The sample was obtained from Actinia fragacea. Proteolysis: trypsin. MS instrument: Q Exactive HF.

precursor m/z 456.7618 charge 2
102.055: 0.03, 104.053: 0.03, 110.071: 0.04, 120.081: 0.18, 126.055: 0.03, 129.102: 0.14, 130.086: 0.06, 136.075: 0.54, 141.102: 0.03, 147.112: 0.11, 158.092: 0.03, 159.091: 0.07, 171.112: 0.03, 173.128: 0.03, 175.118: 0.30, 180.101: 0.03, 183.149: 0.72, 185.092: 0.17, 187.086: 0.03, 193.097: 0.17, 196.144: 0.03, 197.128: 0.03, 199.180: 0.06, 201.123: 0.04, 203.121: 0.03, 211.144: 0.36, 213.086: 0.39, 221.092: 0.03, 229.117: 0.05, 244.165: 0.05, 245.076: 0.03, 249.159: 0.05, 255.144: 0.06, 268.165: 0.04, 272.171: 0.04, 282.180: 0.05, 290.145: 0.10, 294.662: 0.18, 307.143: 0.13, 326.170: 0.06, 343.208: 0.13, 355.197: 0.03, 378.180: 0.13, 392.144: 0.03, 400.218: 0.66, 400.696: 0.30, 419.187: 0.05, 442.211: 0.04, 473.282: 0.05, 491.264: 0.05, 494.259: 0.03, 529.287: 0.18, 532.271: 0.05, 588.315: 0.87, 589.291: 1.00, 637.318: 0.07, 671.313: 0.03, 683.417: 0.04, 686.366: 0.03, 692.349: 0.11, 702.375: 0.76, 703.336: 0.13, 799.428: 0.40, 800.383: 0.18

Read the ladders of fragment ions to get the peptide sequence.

Since the precursor at m/z 456.7618 has charge 2+, its neutral mass is 911.509 Da.

y series, read from the C-terminus, beginning at water plus a proton (19.018):
y1 175.118: +156.100 = R
y2 290.145: +115.027 = D
y3 419.187: +129.042 = E
y4 532.271: +113.084 = L/I
y5 589.291: +57.020 = G
y6 702.375: +113.084 = L/I
y7 799.428: +97.053 = P
Step from the final y ion to the whole peptide (MH+): 113.09 = L/I

Matched peptide: IPLGLEDR. Calculated mass: 911.508 Da. The ladders do not distinguish L from I.

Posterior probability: 99%
Matched peaks:
589.291  y5
702.375  y6
183.149  a2
400.218  y7^2+
799.428  y7
211.144  b2
175.118  y1
290.145  y2
532.271  y4
419.187  y3
268.165  int PLG
102.055  immonium E
158.092  y1-NH3
245.076  int ED
171.112  int LG
Likely co-fragmented peptide: LPDPLAC(cam)K/2 at m/z 457.25, with y1 147.112, y2 307.143, b3 326.170, y3 378.180, y4 491.264, y5 588.315